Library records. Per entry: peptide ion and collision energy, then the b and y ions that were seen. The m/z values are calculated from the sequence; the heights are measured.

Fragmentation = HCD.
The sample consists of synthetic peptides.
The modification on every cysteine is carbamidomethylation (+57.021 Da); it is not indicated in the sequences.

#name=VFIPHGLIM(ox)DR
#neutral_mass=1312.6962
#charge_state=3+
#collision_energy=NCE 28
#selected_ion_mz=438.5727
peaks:
moz 175.119 i 90 id y1
moz 247.144 i 150 id b2
moz 326.184 i 30 id b6(2+)
moz 429.219 i 629 id y7(2+)
moz 437.181 i 40 id y3
moz 439.268 i 260 id b8(2+)
moz 477.745 i 999 id y8(2+)
moz 534.287 i 250 id y9(2+)
moz 550.265 i 40 id y4
moz 607.821 i 180 id y10(2+)
moz 663.349 i 30 id y5
moz 720.371 i 300 id y6
moz 857.430 i 90 id y7
moz 954.483 i 150 id y8
//

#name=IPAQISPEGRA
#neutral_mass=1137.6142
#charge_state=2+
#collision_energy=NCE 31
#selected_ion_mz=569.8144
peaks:
moz 211.144 i 140 id b2
moz 265.140 i 30 id y5(2+)
moz 282.181 i 60 id b3
moz 303.178 i 110 id y3
moz 308.656 i 20 id y6(2+)
moz 410.240 i 280 id b4
moz 429.227 i 40 id y8(2+)
moz 432.220 i 10 id y4
moz 464.746 i 10 id y9(2+)
moz 513.272 i 999 id y10(2+)
moz 523.324 i 70 id b5
moz 529.273 i 350 id y5
moz 610.356 i 20 id b6
moz 616.305 i 809 id y6
moz 729.389 i 539 id y7
moz 836.451 i 20 id b8
moz 857.448 i 340 id y8
moz 928.485 i 509 id y9
moz 1025.537 i 170 id y10
//

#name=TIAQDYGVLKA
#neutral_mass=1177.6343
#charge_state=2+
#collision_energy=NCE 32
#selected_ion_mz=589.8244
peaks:
moz 215.139 i 599 id b2
moz 218.150 i 210 id y2
moz 286.176 i 60 id b3
moz 331.234 i 140 id y3
moz 430.302 i 50 id y4
moz 487.324 i 90 id y5
moz 650.387 i 260 id y6
moz 765.414 i 260 id y7
moz 893.473 i 170 id y8
moz 964.510 i 999 id y9
//

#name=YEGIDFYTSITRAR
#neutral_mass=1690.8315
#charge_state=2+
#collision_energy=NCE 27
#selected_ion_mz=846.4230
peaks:
moz 175.119 i 90 id y1
moz 246.156 i 20 id y2
moz 293.113 i 60 id b2
moz 350.135 i 100 id b3
moz 557.804 i 999 id y9(2+)
moz 578.246 i 50 id b5
moz 615.317 i 60 id y10(2+)
moz 700.370 i 519 id y12(2+)
moz 703.421 i 30 id y6
moz 725.314 i 20 id b6
moz 764.891 i 40 id y13(2+)
moz 804.469 i 30 id y7
moz 967.532 i 30 id y8
moz 1114.600 i 40 id y9
moz 1229.627 i 30 id y10
moz 1399.733 i 20 id y12
moz 1517.727 i 30 id b13
//

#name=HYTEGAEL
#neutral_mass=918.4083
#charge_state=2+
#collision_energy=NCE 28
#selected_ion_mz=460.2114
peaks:
moz 132.102 i 929 id y1
moz 261.145 i 60 id y2
moz 266.114 i 20 id b4(2+)
moz 294.624 i 30 id b5(2+)
moz 301.130 i 410 id b2
moz 330.143 i 20 id b6(2+)
moz 402.177 i 80 id b3
moz 531.220 i 120 id b4
moz 588.241 i 549 id b5
moz 659.278 i 999 id b6
moz 788.321 i 889 id b7
//

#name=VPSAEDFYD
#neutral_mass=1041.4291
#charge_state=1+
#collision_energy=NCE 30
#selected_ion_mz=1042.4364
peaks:
moz 197.128 i 320 id b2
moz 284.160 i 270 id b3
moz 297.108 i 140 id y2
moz 355.198 i 280 id b4
moz 484.240 i 410 id b5
moz 599.267 i 999 id b6
moz 746.336 i 330 id b7
moz 909.399 i 140 id b8
moz 943.368 i 380 id y8
//

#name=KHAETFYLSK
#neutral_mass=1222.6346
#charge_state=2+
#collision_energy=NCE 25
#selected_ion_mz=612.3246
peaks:
moz 147.113 i 40 id y1
moz 234.145 i 80 id y2
moz 266.161 i 60 id b2
moz 347.229 i 20 id y3
moz 466.241 i 10 id b4
moz 495.756 i 10 id b8(2+)
moz 539.272 i 50 id b9(2+)
moz 548.277 i 999 id y9(2+)
moz 714.357 i 10 id b6
moz 758.408 i 20 id y6
moz 877.420 i 30 id b7
moz 887.451 i 50 id y7
moz 958.488 i 210 id y8
moz 990.504 i 70 id b8
moz 1077.536 i 40 id b9
moz 1095.547 i 130 id y9
//

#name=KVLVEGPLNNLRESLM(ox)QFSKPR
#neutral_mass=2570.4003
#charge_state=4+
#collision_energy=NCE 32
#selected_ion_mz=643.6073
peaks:
moz 175.119 i 281 id y1
moz 228.171 i 437 id b2
moz 244.153 i 94 id y4(2+)
moz 272.172 i 375 id y2
moz 317.687 i 219 id y5(2+)
moz 341.255 i 281 id b3
moz 381.716 i 94 id y6(2+)
moz 400.267 i 187 id y3
moz 440.323 i 219 id b4
moz 455.234 i 219 id y7(2+)
moz 487.299 i 999 id y4
moz 511.776 i 31 id y8(2+)
moz 517.295 i 31 id b14(3+)
moz 532.809 i 31 id b10(2+)
moz 541.287 i 31 id y13(3+)
moz 555.292 i 31 id y9(2+)
moz 569.366 i 125 id b5
moz 579.302 i 62 id y14(3+)
moz 604.001 i 62 id b16(3+)
moz 626.387 i 281 id b6
moz 634.367 i 687 id y5
moz 649.347 i 406 id y16(3+)
moz 668.355 i 812 id y17(3+)
moz 697.864 i 94 id y11(2+)
moz 711.369 i 531 id y18(3+)
moz 724.721 i 31 id b19(3+)
moz 731.922 i 62 id b13(2+)
moz 744.392 i 406 id y19(3+)
moz 754.406 i 156 id y12(2+)
moz 762.426 i 375 id y6
moz 767.419 i 94 id b20(3+)
moz 775.438 i 219 id b14(2+)
moz 782.086 i 343 id y20(3+)
moz 811.428 i 219 id y13(2+)
moz 815.109 i 94 id y21(3+)
moz 831.981 i 250 id b15(2+)
moz 868.449 i 375 id y14(2+)
moz 905.498 i 156 id b16(2+)
moz 909.461 i 62 id y7
moz 924.991 i 125 id y15(2+)
moz 969.527 i 94 id b17(2+)
moz 973.517 i 250 id y16(2+)
moz 1002.028 i 531 id y17(2+)
moz 1066.549 i 593 id y18(2+)
moz 1116.084 i 156 id y19(2+)
//

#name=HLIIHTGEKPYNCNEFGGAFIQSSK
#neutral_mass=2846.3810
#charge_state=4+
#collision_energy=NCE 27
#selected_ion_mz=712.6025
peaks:
moz 147.113 i 20 id y1
moz 251.150 i 190 id b2
moz 307.692 i 130 id b5(2+)
moz 321.177 i 120 id y3
moz 358.216 i 40 id b6(2+)
moz 364.234 i 30 id b3
moz 449.235 i 150 id y4
moz 451.248 i 50 id b8(2+)
moz 477.318 i 60 id b4
moz 515.296 i 30 id b9(2+)
moz 521.272 i 130 id y10(2+)
moz 562.320 i 180 id y5
moz 602.958 i 390 id b15(3+)
moz 651.981 i 50 id b16(3+)
moz 702.375 i 40 id b12(2+)
moz 709.388 i 240 id y6
moz 713.674 i 130 id b19(3+)
moz 780.425 i 100 id y7
moz 837.446 i 230 id y8
moz 839.412 i 50 id b14(2+)
moz 894.468 i 999 id y9
moz 903.933 i 310 id b15(2+)
moz 1034.489 i 40 id b18(2+)
moz 1041.536 i 460 id y10
moz 1070.007 i 40 id b19(2+)
moz 1170.579 i 90 id y11
//